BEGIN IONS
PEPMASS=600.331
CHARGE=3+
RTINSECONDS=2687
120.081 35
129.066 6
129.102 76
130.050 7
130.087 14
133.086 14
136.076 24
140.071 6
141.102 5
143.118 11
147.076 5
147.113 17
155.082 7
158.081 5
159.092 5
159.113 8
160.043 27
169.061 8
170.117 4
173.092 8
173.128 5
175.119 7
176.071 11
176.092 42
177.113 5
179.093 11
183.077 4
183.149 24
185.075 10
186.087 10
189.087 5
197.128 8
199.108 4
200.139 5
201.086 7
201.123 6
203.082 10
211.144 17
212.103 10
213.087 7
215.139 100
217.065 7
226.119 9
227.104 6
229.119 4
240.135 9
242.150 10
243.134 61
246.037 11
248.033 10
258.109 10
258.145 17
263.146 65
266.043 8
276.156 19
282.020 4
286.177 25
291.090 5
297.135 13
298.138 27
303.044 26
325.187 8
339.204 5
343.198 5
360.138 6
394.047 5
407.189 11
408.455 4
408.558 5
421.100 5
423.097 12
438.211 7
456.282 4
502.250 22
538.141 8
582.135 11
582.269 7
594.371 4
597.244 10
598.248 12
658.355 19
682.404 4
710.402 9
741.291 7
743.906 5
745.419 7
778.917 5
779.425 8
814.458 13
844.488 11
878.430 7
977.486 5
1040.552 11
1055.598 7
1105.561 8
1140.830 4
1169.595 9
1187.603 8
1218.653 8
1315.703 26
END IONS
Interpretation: LEAGLPLQVRGYPEEK 99%
Modifications: none
Molecular formula: C81H131N21O25
Theoretical neutral mass: 1797.9625 Da
Explained intensity: 38%
Backbone bonds with an ion: 8 of 15
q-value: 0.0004
Source protein: Chromogranin-A (CHGA, P10645)
Peptide ends: one end was not made by the enzyme
Assigned peaks: y_1 = 147.11, y_2 = 276.16, y_4 = 502.25, y_7 = 878.43, y_9 = 1105.56, y_10 = 1218.65, y_11 = 1315.70, y_11++ = 658.36, y_14++ = 778.92, b_2 = 243.13, y_1-H2O = 129.10, y_1-NH3 = 130.09, y_2-H2O = 258.15, a_2 = 215.14, a_3 = 286.18, int. AGL = 242.15, int. EAG = 258.11, int. PLQ = 339.20, int. PLQVR = 594.37, imm. Y = 136.08, y_14++ 13C = 779.43

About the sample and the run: Biological source: Homo sapiens. Proteolysis: trypsin. The instrument in this experiment was Q Exactive HF; ions were fragmented by HCD.